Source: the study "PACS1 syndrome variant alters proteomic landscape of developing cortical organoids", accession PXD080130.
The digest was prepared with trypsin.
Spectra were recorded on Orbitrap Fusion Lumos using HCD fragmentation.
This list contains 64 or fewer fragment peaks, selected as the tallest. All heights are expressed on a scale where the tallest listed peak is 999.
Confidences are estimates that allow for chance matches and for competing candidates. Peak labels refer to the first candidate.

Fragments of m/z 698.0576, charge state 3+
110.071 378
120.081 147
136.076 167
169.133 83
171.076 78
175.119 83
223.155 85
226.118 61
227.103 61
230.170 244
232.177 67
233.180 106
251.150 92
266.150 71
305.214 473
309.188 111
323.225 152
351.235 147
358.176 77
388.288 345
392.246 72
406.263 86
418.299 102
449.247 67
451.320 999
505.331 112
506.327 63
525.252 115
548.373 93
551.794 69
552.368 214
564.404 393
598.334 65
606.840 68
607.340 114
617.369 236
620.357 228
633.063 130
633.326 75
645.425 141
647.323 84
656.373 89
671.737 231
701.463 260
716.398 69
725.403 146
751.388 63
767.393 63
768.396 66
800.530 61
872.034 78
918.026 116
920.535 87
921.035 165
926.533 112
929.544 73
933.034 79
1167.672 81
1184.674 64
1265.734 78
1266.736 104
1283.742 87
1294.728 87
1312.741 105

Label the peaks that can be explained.
451.320 → y1+
564.404 → y2+
701.463 → y3+
351.235 → y3++
800.530 → y4+
392.246 → b1+
358.176 → b3++
617.369 → b3-H3PO4+
309.188 → b3-H3PO4++
110.071 → imm. H
120.081 → imm. F
136.076 → imm. Y
305.214 → tag ion

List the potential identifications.
[TMTpro]-SRS[Phospho]PLGFYVHLK[TMTpro]
ID confidence: confident

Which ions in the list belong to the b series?
b1 and b3.

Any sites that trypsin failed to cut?
Missed sites: 1, after R2.

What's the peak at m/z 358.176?
The peak at m/z 358.176 is b3++: the first 3 residues (SRS), charge 2+.